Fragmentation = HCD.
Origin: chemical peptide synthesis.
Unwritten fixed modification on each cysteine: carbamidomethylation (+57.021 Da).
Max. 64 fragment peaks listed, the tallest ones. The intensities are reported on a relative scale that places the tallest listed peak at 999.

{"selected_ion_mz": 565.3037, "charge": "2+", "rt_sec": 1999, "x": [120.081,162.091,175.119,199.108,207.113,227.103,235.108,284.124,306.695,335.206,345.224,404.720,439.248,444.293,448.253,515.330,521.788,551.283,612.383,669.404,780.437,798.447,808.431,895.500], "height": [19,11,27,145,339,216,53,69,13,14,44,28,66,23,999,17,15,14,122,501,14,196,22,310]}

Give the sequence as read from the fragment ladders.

Precursor m/z 565.3037, charge 2+, neutral mass 1128.593 Da.

Reading from the C-terminal end, the y series starts at water plus a proton (19.018):
y1 175.119: +156.101 = R
y3 345.224: +170.105 = a gap that fits A + V, or G + L/I (order open)
y4 444.293: +99.069 = V
y5 515.330: +71.037 = A
y6 612.383: +97.053 = P
y7 669.404: +57.021 = G
y8 798.447: +129.043 = E
y9 895.500: +97.053 = P
Between the last y ion and the whole peptide (MH+): 234.10 = a gap that fits A + Y, or F + S, or H + P (order open)

From these steps alone: (234.10 Da)PEGPAV(170.105 Da)R.

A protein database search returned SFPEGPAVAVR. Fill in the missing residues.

- SF: calculated 234.100, observed 234.10
- AV: calculated 170.106, observed 170.105
Whole peptide: calculated 1128.593 Da, measured 1128.593.

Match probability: 99%
Matched peaks: Imm-F = 120.081; y1 = 175.119; internal PE-CO = 199.108; a2 = 207.113; internal PE = 227.103; b2 = 235.108; internal PEG = 284.124; y6(2+) = 306.695; y7(2+) = 335.206; y3 = 345.224; y9-H2O(2+) = 439.248; y4 = 444.293; y9(2+) = 448.253; y5 = 515.330; y10(2+) = 521.788; internal PEGPAV = 551.283; y6 = 612.383; y7 = 669.404; y8-H2O = 780.437; y8 = 798.447; y9 = 895.500